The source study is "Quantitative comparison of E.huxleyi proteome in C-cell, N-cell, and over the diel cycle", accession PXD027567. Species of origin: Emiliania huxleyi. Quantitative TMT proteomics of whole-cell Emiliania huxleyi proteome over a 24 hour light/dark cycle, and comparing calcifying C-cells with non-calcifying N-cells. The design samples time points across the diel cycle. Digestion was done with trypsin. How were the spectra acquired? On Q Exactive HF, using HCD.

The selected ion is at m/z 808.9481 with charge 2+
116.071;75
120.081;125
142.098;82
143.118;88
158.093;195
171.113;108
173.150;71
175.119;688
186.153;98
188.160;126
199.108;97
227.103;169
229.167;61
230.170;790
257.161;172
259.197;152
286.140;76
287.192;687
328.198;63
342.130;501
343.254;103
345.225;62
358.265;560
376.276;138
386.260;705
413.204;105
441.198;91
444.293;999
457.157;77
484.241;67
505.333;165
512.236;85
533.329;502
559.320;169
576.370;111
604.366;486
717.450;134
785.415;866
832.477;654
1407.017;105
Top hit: (+229.16)-GVFALDPEDVAVR
ID confidence: confident, 99%
Elemental formula: C70[13C]4H118N17[15N]O22
Precursor error: +2.7 ppm
Matched intensity: 90%
Neutral mass: 1615.882 Da
Order not shown by the fragments: P7-E8, A11-V12
Annotated peaks:
116.071;75 [?]
120.081;125 [F immonium]
142.098;82 [?]
143.118;88 [internal VA-CO]
158.093;195 [y1-NH3]
171.113;108 [internal VA]
173.150;71 [?]
175.119;688 [y1]
186.153;98 [?]
188.160;126 [?]
199.108;97 [internal PE-CO]
227.103;169 [internal PE]
229.167;61 [?]
230.170;790 [whole tag]
257.161;172 [y2-NH3]
259.197;152 [a1]
286.140;76 [internal DVA]
287.192;687 [b1]
328.198;63 [y3-NH3]
342.130;501 [internal DPE]
343.254;103 [?]
345.225;62 [y3]
358.265;560 [a2]
376.276;138 [?]
386.260;705 [b2]
413.204;105 [?]
441.198;91 [internal PEDV]
444.293;999 [y4]
457.157;77 [internal DPED]
484.241;67 [?]
505.333;165 [a3]
512.236;85 [internal PEDVA]
533.329;502 [b3]
559.320;169 [y5]
576.370;111 [a4]
604.366;486 [b4]
717.450;134 [b5]
785.415;866 [y7]
832.477;654 [b6]
1407.017;105 [?]